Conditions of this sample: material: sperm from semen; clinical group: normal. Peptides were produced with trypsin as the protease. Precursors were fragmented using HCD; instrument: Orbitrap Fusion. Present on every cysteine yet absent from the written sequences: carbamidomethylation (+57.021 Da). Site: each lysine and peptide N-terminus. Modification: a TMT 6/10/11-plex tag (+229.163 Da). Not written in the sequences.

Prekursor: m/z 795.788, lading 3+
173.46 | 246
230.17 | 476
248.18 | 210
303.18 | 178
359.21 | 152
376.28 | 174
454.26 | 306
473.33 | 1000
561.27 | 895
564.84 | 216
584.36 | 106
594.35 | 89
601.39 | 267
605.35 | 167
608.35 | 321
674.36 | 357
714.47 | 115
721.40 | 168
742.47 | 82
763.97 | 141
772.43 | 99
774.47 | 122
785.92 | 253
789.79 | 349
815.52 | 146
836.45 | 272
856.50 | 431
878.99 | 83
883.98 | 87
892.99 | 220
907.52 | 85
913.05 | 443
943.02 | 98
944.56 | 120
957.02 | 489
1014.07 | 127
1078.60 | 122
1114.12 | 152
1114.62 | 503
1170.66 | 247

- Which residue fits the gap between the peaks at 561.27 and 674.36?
  The difference is 113.09, which corresponds to leucine or isoleucine (L/I), residue mass 113.08.

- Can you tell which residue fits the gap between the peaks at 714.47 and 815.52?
  The gap amounts to 101.05; the matching residue is threonine (T) at residue mass 101.05.

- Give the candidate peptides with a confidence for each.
  ESDIPKSPEETIQPK (confidence 99%)

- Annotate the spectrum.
  tag ion 230.17, b1 359.21, y1 376.28, y2 473.33, b3 561.27, b6++ 564.84, y3-NH3 584.36, y3 601.39, b7++ 608.35, b4 674.36, y4 714.47, b9++ 721.40, b10++ 785.92, prec-H2O+++ 789.79, y5 815.52, b11++ 836.45, y11++ 856.50, b12-H2O++ 883.98, b12++ 892.99, y12++ 913.05, y6 944.56, b13++ 957.02, y14++ 1014.07, y8 1170.66

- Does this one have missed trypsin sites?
  1 in total, after K6.

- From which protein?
  Thioredoxin domain-containing protein 2 (TXNDC2, Q86VQ3), residues 236 to 250.